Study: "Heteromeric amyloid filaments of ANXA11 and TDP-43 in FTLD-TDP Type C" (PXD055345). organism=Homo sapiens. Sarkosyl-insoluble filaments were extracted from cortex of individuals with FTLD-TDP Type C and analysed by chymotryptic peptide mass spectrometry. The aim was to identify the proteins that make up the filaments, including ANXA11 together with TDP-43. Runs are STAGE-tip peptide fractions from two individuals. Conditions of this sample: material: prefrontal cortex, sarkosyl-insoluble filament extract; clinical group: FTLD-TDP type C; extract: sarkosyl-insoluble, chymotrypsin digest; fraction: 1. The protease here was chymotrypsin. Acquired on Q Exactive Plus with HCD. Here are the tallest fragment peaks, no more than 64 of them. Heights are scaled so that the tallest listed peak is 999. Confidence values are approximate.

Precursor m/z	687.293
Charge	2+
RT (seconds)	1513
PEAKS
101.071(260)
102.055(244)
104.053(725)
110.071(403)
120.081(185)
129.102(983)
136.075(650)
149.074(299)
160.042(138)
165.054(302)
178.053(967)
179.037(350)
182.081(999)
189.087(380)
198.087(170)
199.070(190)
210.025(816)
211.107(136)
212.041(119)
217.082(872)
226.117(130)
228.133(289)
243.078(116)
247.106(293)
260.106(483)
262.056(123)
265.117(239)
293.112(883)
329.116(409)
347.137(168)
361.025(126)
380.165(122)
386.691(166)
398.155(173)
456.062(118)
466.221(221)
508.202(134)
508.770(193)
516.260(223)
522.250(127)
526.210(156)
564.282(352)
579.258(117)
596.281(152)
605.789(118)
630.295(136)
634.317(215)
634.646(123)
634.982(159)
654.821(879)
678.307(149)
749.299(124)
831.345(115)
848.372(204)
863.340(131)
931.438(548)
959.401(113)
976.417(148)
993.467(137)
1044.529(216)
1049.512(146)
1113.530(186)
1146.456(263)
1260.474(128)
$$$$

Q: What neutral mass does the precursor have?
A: Neutral mass: 1372.571 Da; formula: (m/z − 1.00728) × 2.

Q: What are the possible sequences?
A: INKC(+57.02)NSMQSEY
How sure: 0.99

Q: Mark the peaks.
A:
101.071 → imm. Q
102.055 → imm. E
104.053 → imm. M
136.075 → imm. Y
182.081 → y1
211.107 → b2-NH3
228.133 → b2
293.112 → y2-H2O
347.137 → int SMQ
398.155 → y3
508.202 → y4-H2O
516.260 → b4
526.210 → y4
630.295 → b5
831.345 → b7-NH3
848.372 → b7
959.401 → b8-NH3
976.417 → b8
1146.456 → y9
1260.474 → y10

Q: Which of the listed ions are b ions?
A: b2, b4, b5, b7 and b8.

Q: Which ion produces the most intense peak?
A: The peak at m/z 182.081 is y1: the last residue (Y), charge 1+.

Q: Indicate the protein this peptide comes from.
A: Syntaxin-4 (STX4, Q12846), residues 138 to 148.

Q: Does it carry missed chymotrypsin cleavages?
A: There are none.